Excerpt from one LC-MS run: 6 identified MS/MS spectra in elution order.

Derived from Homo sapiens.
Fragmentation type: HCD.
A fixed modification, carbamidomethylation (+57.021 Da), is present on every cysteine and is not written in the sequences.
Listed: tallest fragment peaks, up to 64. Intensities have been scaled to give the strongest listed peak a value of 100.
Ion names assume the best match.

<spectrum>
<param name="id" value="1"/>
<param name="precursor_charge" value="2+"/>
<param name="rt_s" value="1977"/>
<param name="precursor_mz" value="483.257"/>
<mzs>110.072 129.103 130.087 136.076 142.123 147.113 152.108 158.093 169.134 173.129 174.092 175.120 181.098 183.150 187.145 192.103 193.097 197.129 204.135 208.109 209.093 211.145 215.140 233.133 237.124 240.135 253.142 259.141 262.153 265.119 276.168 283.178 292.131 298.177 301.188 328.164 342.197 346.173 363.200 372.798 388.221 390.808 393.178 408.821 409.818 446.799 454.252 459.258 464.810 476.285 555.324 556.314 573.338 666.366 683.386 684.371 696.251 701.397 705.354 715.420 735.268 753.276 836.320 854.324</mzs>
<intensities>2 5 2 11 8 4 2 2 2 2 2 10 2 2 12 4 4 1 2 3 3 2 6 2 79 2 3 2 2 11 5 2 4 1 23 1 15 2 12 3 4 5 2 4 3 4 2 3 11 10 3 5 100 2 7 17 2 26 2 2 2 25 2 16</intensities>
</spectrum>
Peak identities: 175.120 is y1 +R; 276.168 is y2 +T; 363.200 is y3 +S; 476.285 is y4 +L; 573.338 is y5 +P; 701.397 is y6 +Q; 265.119 is b2 +TY; 393.178 is b3 +Q; 158.093 is y1-17; 259.141 is y2-17; 346.173 is y3-17; 459.258 is y4-17; 555.324 is y5-18; 556.314 is y5-17; 683.386 is y6-18; 684.371 is y6-17; 342.197 is y6-18(2+); 237.124 is a2; 183.150 is int. PL-28; 211.145 is int. PL; 292.131 is int. YQ; 298.177 is int. PLS; 136.076 is imm(Y)
Call: TYQPLSTR
Chance of being right: 0.99

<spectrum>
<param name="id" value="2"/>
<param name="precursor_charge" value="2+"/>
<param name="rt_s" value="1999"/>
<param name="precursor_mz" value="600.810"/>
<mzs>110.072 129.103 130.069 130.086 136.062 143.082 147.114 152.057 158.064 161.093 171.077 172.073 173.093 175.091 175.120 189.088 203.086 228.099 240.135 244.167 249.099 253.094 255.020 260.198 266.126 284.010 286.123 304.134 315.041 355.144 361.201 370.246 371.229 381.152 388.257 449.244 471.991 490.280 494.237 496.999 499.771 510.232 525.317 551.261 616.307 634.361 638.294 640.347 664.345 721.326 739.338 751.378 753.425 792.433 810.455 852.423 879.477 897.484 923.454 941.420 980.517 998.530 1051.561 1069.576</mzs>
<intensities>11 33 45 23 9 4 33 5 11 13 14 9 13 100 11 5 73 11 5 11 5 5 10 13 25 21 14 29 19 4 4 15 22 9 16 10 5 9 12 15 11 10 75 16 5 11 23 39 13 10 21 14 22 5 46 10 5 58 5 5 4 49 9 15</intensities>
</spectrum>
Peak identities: 147.114 is y1 +K; 260.198 is y2 +L; 388.257 is y3 +Q; 525.317 is y4 +H; 640.347 is y5 +D; 753.425 is y6 +L; 810.455 is y7 +G; 897.484 is y8 +S; 449.244 is y8(2+); 998.530 is y9 +T; 499.771 is y9(2+); 1069.576 is y10 +A; 203.086 is b2 +MA; 304.134 is b3 +T; 941.420 is b9; 129.103 is y1-18; 130.086 is y1-17; 370.246 is y3-18; 371.229 is y3-17; 792.433 is y7-18; 879.477 is y8-18; 980.517 is y9-18; 1051.561 is y10-18; 286.123 is b3-18; 175.091 is a2; 161.093 is int. TS-28; 171.077 is int. TS-18; 173.093 is int. AT; 189.088 is int. TS; 253.094 is int. DH; 266.126 is int. HQ; 381.152 is int. DHQ; 494.237 is int. LDHQ; 110.072 is imm(H)
Call: MATSGLDHQLK
Chance of being right: 0.99

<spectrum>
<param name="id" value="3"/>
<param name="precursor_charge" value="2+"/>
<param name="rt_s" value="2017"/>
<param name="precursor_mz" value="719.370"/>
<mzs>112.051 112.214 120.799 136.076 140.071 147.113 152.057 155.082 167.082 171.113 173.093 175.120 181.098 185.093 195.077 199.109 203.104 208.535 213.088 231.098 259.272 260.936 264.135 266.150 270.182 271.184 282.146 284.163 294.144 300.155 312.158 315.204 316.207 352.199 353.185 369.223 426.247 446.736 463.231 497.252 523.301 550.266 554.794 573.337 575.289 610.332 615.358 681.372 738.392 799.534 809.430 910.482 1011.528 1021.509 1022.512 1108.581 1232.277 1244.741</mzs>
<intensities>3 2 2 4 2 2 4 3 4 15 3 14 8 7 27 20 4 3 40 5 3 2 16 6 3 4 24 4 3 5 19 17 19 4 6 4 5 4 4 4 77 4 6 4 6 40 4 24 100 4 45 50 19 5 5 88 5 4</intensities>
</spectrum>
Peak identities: 175.120 is y1 +R; 369.223 is y3 +PP; 426.247 is y4 +G; 523.301 is y5 +P; 610.332 is y6 +S; 681.372 is y7 +A; 738.392 is y8 +G; 809.430 is y9 +A; 910.482 is y10 +T; 1011.528 is y11 +T; 1108.581 is y12 +P; 554.794 is y12(2+); 231.098 is b2 +ET; 352.199 is y3-17; 446.736 is y10-18(2+); 213.088 is b2-18; 312.158 is b3-18; 203.104 is a2; 155.082 is int. PG; 167.082 is int. SP-18; 171.113 is int. PT-28; 173.093 is int. TA; 181.098 is int. PT-18; 185.093 is int. SP; 199.109 is int. PT; 282.146 is int. PTT-18; 300.155 is int. PTT
Call: ETVPTTAGASPGPPR
Chance of being right: 0.99

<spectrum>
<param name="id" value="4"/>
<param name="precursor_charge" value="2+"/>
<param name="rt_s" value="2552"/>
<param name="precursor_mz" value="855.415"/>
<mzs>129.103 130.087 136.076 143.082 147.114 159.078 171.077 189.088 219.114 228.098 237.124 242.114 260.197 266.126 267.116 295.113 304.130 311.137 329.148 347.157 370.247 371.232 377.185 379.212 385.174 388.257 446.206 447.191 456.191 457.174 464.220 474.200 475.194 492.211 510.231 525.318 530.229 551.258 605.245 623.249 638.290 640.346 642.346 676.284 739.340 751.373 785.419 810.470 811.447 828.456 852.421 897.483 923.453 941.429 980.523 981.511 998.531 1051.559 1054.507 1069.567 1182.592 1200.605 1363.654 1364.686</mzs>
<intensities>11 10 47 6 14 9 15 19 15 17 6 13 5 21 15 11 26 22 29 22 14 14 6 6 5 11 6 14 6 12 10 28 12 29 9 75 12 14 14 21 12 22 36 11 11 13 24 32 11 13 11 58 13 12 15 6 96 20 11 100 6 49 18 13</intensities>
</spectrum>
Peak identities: 147.114 is y1 +K; 260.197 is y2 +L; 388.257 is y3 +Q; 525.318 is y4 +H; 640.346 is y5 +D; 897.483 is y8 +SGL; 998.531 is y9 +T; 1069.567 is y10 +A; 1200.605 is y11 +M; 189.088 is b2 +ST; 347.157 is b4 +GT; 129.103 is y1-18; 130.087 is y1-17; 370.247 is y3-18; 371.232 is y3-17; 980.523 is y9-18; 981.511 is y9-17; 1051.559 is y10-18; 1182.592 is y11-18; 171.077 is b2-18; 228.098 is b3-18; 329.148 is b4-18; 492.211 is b5-18; 623.249 is b6-18; 159.078 is int. TG; 266.126 is int. HQ; 267.116 is int. YM-28; 295.113 is int. YM; 379.212 is int. HQL; 136.076 is imm(Y)
Call: STGTYMATSGLDHQLK
Chance of being right: 0.99

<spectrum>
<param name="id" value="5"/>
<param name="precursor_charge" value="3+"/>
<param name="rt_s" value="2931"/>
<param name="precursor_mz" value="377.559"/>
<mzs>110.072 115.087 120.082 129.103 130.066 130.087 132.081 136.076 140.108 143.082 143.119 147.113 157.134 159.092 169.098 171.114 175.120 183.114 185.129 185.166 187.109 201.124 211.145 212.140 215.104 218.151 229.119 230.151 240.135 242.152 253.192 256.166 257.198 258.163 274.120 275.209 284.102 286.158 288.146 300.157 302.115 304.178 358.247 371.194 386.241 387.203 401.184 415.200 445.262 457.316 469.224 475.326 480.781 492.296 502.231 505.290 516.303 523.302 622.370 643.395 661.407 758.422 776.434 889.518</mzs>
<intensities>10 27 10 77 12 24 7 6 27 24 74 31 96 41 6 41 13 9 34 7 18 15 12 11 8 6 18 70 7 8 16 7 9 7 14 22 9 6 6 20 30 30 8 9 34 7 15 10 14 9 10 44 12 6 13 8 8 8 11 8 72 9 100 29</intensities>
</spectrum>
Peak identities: 147.113 is y1 +K; 275.209 is y2 +K; 475.326 is y4 +VT; 661.407 is y5 +W; 776.434 is y6 +D; 889.518 is y7 +L; 445.262 is y7(2+); 480.781 is y8(2+) +A; 516.303 is y9(2+) +A; 171.114 is b2 +VA; 242.152 is b3 +A; 129.103 is y1-18; 130.087 is y1-17; 257.198 is y2-18; 358.247 is y3-18; 457.316 is y4-18; 643.395 is y5-18; 758.422 is y6-18; 143.119 is a2; 115.087 is int. AA-28; 143.082 is int. AA; 157.134 is int. AL-28; 183.114 is int. VT-18; 185.129 is int. AL; 201.124 is int. VT; 212.140 is int. TK-18; 229.119 is int. LD; 230.151 is int. TK; 256.166 is int. AAL; 258.163 is int. WV-28; 274.120 is int. DW-28; 286.158 is int. WV; 300.157 is int. ALD; 302.115 is int. DW; 371.194 is int. AALD; 387.203 is int. WVT; 401.184 is int. DWV; 415.200 is int. LDW; 502.231 is int. DWVT; 159.092 is imm(W)
Call: VAALDWVTKK
Chance of being right: 0.99

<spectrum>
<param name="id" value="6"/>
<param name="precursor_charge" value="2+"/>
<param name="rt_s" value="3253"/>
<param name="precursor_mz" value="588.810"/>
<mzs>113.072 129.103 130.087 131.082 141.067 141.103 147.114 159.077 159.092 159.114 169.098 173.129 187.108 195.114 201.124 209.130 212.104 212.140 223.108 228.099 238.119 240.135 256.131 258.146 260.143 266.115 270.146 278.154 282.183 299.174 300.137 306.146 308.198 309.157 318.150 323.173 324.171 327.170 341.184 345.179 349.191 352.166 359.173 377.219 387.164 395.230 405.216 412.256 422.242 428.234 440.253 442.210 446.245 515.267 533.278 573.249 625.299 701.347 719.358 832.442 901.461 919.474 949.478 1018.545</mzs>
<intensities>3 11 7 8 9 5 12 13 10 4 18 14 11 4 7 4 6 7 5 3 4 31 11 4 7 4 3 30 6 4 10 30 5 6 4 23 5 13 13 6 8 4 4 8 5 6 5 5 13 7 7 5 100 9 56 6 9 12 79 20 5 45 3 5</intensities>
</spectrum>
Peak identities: 147.114 is y1 +K; 278.154 is y2 +M; 349.191 is y3 +A; 446.245 is y4 +P; 533.278 is y5 +S; 719.358 is y6 +W; 832.442 is y7 +L; 919.474 is y8 +S; 1018.545 is y9 +V; 159.077 is b2 +GT; 258.146 is b3 +V; 345.179 is b4 +S; 129.103 is y1-18; 130.087 is y1-17; 260.143 is y2-18; 428.234 is y4-18; 515.267 is y5-18; 701.347 is y6-18; 901.461 is y8-18; 141.067 is b2-18; 240.135 is b3-18; 327.170 is b4-18; 440.253 is b5-18; 131.082 is a2; 141.103 is int. PA-28; 159.114 is int. VS-28; 169.098 is int. PA; 173.129 is int. TV-28; 187.108 is int. VS; 201.124 is int. TV; 238.119 is int. SPA-18; 256.131 is int. SPA; 300.137 is int. PAM; 442.210 is int. WSPA; 159.092 is imm(W)
Call: GTVSLWSPAMK
Chance of being right: 0.99